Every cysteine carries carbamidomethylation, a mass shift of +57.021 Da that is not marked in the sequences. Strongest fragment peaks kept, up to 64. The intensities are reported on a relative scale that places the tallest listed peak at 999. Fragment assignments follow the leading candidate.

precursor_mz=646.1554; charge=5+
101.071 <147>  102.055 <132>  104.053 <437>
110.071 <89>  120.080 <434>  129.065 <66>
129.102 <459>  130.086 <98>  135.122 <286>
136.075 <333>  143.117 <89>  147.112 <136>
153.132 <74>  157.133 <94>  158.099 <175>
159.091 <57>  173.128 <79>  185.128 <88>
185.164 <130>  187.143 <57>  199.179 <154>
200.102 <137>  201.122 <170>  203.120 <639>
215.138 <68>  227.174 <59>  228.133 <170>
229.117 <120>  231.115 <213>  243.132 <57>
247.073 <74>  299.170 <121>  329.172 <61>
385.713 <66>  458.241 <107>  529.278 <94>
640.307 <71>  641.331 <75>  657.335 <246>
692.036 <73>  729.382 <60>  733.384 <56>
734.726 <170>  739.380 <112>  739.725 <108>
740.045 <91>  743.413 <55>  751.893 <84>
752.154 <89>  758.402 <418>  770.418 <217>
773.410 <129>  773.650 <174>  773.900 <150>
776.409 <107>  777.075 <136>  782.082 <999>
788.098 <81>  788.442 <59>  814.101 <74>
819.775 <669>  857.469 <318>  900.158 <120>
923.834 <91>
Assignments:
y(1)+ +K	147.112
y(16)+++	692.036
y(17)+++ +Q	734.726
y(18)+++ +A	758.402
y(19)+++ +A	782.082
y(20)+++ +I	819.775
y(21)+++ +I	857.469
y(22)+++ +Q	900.158
y(23)+++ +A	923.834
b(2)+ +MV	231.115
b(5)+ +GGI	458.241
b(6)+ +A	529.278
b(7)+ +Q	657.335
b(8)+ +I	770.418
y(1)-H2O+	129.102
y(1)-NH3+	130.086
b(7)-NH3+	640.307
a(2)+	203.120
internal IA-CO	157.133
internal IA	185.128
internal II-CO	199.179
internal AQ	200.102
internal EL-CO	215.138
internal II	227.174
internal GGI	228.133
internal EL	243.132
internal GGIA	299.170
imm Q	101.071
imm E	102.055
imm M	104.053
Potential peptides:
1. MVGGIAQIIAAQEEMLRKERELEEARKK (90%)
Formula: C137H240N42O43S2; Calculated mass: 3225.7326 Da; Precursor error: +2.5 ppm; Explained intensity: 63%; Cleavages seen: 10 of 27; Protein: Talin-1 (TLN1, Q9Y490); Residues: 2494-2521; Protein's organism: Homo sapiens; Order not shown by the fragments: M1-V2, G3-I5, E13-K27

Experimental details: In terms of species, the sample is from Homo sapiens. Proteomic profiling of the brain-metastatic breast cancer cell line 231-BR, looking for biomarkers and therapeutic targets of brain metastasis. The runs appear to be fractions or samples (S1-S4) with replicate injections. Protein cleavage by trypsin. Fragmentation by HCD.